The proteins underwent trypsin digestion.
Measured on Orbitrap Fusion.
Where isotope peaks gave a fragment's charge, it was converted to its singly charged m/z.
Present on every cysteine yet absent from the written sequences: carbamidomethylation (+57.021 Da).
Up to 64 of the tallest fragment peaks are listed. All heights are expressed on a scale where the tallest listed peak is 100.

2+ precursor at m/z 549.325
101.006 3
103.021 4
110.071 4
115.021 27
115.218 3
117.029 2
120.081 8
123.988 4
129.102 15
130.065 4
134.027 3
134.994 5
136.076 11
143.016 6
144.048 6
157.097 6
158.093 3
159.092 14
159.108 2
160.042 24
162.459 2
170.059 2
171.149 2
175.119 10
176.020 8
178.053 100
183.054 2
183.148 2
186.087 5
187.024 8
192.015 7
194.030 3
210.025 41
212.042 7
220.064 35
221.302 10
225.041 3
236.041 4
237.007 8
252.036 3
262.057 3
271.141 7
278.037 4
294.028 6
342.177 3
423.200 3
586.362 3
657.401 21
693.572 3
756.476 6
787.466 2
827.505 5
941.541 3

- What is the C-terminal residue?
  R (arginine).

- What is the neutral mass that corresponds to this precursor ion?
  1096.635 Da, the result of (m/z minus 1.00728) times 2.

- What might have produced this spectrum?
  1. GVNAVAQLVAR (99%)

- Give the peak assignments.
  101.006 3 ?
103.021 4 ?
110.071 4 ?
115.021 27 ?
115.218 3 ?
117.029 2 ?
120.081 8 ?
123.988 4 ?
129.102 15 a(2)
130.065 4 ?
134.027 3 ?
134.994 5 ?
136.076 11 ?
143.016 6 ?
144.048 6 ?
157.097 6 b(2)
158.093 3 y(1)-NH3
159.092 14 ?
159.108 2 ?
160.042 24 ?
162.459 2 ?
170.059 2 ?
171.149 2 ?
175.119 10 y(1)
176.020 8 ?
178.053 100 ?
183.054 2 ?
183.148 2 ?
186.087 5 ?
187.024 8 ?
192.015 7 ?
194.030 3 ?
210.025 41 ?
212.042 7 ?
220.064 35 ?
221.302 10 ?
225.041 3 ?
236.041 4 ?
237.007 8 ?
252.036 3 ?
262.057 3 ?
271.141 7 b(3)
278.037 4 ?
294.028 6 ?
342.177 3 b(4)
423.200 3 ?
586.362 3 y(5)
657.401 21 y(6)
693.572 3 ?
756.476 6 y(7)
787.466 2 ?
827.505 5 y(8)
941.541 3 y(9)

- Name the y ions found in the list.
  y1, y5, y6, y7, y8 and y9.